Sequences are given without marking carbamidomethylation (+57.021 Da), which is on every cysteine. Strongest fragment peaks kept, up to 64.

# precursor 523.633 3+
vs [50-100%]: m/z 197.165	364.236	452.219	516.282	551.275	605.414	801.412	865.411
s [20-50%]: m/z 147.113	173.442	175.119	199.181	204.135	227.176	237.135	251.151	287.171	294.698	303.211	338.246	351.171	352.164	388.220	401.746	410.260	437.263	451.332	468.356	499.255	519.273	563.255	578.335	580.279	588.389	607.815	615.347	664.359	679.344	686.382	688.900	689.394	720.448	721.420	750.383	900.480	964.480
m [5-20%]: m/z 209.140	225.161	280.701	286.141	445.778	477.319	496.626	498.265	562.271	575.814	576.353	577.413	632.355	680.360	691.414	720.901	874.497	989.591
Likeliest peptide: KIILHVDAVQTM[Oxidation]GK (prob. 99%)
Theoretical neutral mass: 1567.8756 Da | Intensity explained: 81% | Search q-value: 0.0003 | Source protein: Cysteine desulfurase (nifS, D5RE20) | Protein's organism: Fusobacterium nucleatum | Stretches of unproven order: none
Peak labels:
147.11 y1
204.14 y2
351.17 y3
452.22 y4
580.28 y5
679.34 y6
750.38 y7
865.41 y8
964.48 y9
551.28 y10++
607.82 y11++
664.36 y12++
720.90 y13++
468.36 b4
605.41 b5
303.21 b5++
410.26 b7++
445.78 b8++
287.17 y3-CH4SO
388.22 y4-CH4SO
516.28 y5-CH4SO
562.27 y5-H2O
563.26 y5-NH3
615.35 y6-CH4SO
686.38 y7-CH4SO
801.41 y8-CH4SO
900.48 y9-CH4SO
519.27 y10-CH4SO++
575.81 y11-CH4SO++
632.36 y12-CH4SO++
688.90 y13-CH4SO++
225.16 b2-NH3
338.25 b3-NH3
451.33 b4-NH3
588.39 b5-NH3
294.70 b5-NH3++
401.75 b7-NH3++
437.26 b8-NH3++
199.18 internal II-CO
209.14 internal HV-CO
227.18 internal II
237.14 internal HV
251.15 internal LH
286.14 internal VDA
352.16 internal HVD
364.24 internal ILH
477.32 internal IILH

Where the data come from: Sample source (organism): Fusobacterium nucleatum subsp. nucleatum ATCC 23726. Proteolysis: trypsin. MS2 spectra: HCD, acquired on Orbitrap Fusion.